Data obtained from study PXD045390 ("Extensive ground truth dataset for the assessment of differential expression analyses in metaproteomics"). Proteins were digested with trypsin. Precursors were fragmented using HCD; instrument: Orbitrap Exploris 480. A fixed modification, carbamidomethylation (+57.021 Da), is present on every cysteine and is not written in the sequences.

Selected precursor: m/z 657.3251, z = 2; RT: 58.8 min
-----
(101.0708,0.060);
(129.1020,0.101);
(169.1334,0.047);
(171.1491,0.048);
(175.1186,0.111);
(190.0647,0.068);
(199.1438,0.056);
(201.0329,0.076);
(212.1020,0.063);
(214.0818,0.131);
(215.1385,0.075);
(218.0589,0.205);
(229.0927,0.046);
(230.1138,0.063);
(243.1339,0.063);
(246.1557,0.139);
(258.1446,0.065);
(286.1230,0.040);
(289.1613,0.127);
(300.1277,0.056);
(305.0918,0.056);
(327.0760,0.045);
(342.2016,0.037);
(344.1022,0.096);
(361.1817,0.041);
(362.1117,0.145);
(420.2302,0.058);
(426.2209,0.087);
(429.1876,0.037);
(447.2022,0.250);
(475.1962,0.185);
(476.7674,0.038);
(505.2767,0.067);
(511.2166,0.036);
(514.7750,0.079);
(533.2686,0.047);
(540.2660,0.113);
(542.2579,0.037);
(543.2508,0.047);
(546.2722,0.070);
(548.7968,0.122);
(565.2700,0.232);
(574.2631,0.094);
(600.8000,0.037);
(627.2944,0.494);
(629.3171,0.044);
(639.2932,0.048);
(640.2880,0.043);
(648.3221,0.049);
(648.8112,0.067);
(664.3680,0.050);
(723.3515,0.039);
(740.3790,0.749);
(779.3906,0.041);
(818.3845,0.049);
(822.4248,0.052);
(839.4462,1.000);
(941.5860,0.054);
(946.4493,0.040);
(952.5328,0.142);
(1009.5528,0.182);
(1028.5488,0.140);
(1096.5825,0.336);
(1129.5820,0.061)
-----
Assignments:
- 175.1186: y1+
- 190.0647: a2+
- 218.0589: b2+
- 258.1446: internal SGI
- 289.1613: y3+
- 305.0918: b3+
- 344.1022: b4-H2O+
- 362.1117: b4+
- 420.2302: y8++
- 426.2209: y4+
- 447.2022: a5+
- 475.1962: b5+
- 476.7674: y9++
- 505.2767: y10++
- 540.2660: y5+
- 546.2722: a6+
- 548.7968: y11++
- 574.2631: b6+
- 627.2944: y6+
- 648.3221: precursor-H2O++
- 648.8112: precursor-NH3++
- 723.3515: y7-NH3+
- 740.3790: y7+
- 822.4248: y8-NH3+
- 839.4462: y8+
- 952.5328: y9+
- 1009.5528: y10+
- 1096.5825: y11+
Proposed peptide: GCSGIVLSNHGGR
Estimated probability: 0.99
Formula: C52H88N20O18S; Mass error: +3.8 ppm; Matched intensity: 69%; Cleavage: one end was not made by the enzyme